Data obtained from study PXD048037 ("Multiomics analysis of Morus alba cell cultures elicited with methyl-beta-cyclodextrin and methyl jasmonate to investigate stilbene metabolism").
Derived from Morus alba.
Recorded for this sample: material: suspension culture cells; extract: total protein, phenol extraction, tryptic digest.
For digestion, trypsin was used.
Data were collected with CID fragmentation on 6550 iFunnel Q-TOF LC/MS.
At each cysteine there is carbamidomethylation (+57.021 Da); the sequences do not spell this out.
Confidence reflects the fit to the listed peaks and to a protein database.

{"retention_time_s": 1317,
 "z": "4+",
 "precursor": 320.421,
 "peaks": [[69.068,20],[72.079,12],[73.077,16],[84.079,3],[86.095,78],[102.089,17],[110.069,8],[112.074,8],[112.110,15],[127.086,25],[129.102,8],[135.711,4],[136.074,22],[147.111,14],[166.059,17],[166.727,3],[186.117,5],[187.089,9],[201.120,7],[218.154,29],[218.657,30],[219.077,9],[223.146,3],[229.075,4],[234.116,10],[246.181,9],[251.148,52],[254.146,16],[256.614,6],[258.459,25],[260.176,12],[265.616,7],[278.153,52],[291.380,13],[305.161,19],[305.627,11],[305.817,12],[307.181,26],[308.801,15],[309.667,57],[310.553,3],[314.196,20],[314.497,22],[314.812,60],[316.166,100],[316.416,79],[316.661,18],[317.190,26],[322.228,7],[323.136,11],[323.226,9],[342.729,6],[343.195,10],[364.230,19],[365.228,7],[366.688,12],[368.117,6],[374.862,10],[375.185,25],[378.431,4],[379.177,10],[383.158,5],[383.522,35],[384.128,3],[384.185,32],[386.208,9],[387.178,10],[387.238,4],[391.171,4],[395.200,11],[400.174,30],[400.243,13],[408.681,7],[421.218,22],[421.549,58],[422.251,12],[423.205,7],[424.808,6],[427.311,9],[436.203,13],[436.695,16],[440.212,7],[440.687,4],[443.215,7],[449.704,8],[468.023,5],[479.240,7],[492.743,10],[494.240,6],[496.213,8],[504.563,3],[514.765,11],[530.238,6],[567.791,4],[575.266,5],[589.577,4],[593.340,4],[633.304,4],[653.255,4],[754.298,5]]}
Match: IHIVK(+43.01)DHDMK - highly likely
Chemical formula: C55H91N17O16S; Theoretical neutral mass: 1277.6550 Da; Cleavages seen: 7 of 9; Order taken from the database: I1-H2, H7-D8
Fragment ions: 147.111 [y1], 278.153 [y2], 530.238 [y4], 323.136 [y5++], 408.681 [y6++], 305.817 [y7+++], 514.765 [y8++], 251.148 [b2], 364.230 [b3], 129.102 [y1-H2O], 256.614 [y4-H2O++], 400.174 [y6-NH3++], 449.704 [y7-NH3++], 223.146 [b4-H2O++], 492.743 [b8-NH3++], 316.166 [parent-NH3++++], 368.117 [internal DHD], 72.079 [Imm-V], 84.079 [Imm-K-NH3], 86.095 [Imm-L/I], 110.069 [Imm-H], 316.416 [parent-NH3++++ iso1]